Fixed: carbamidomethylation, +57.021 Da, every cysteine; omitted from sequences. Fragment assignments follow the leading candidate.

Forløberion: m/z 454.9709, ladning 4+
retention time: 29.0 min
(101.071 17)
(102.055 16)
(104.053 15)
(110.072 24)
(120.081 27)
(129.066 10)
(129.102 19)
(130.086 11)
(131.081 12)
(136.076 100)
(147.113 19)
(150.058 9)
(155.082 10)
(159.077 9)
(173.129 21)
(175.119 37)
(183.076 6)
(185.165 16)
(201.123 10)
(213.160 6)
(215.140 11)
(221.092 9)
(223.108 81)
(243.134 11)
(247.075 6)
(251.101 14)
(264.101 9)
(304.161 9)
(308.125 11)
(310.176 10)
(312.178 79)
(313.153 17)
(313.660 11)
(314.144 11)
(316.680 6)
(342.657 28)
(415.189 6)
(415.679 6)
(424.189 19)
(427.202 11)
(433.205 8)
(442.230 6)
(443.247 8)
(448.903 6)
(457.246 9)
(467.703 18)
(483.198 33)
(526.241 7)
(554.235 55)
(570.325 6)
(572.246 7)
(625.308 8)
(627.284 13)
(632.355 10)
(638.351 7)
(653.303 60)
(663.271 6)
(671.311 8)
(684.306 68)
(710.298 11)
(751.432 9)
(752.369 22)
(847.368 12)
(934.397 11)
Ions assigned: 175.119 is y1 +R, 312.178 is y2 +H, 427.202 is y3 +D, 627.284 is y5 +AE, 314.144 is y5++, 684.306 is y6 +G, 342.657 is y6++, 847.368 is y7 +Y, 424.189 is y7++, 934.397 is y8 +S, 467.703 is y8++, 572.246 is b5, 671.311 is b6 +V, 415.679 is y7-NH3++, 183.076 is b2-H2O, 483.198 is b4-H2O, 554.235 is b5-H2O, 653.303 is b6-H2O, 752.369 is b7-H2O, 102.055 is a1, 101.071 is int. GA-CO, 129.066 is int. GA, 173.129 is int. LS-CO, 185.165 is int. VL-CO, 201.123 is int. LS, 213.160 is int. VL, 221.092 is int. YG, 223.108 is int. SY-CO, 251.101 is int. SY, 308.125 is int. SYG, 110.072 is imm H, 136.076 is imm Y
Peptide: EAYHAVVLSYGAEDHR, probability 99%
Modified residues: none
Chemical formula: C80H117N23O26
Calculated monoisotopic mass: 1815.8540 Da
Mass error: +0.3 ppm
Bond coverage: 9 of 15
Observed mass: 1815.854 Da
Order not fixed by the main ion series: E1-A5, V7-L8, A12-E13

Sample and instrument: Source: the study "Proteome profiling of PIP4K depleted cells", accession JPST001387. In terms of species, the sample is from Homo sapiens. Digested with trypsin. The spectra were recorded on Q Exactive.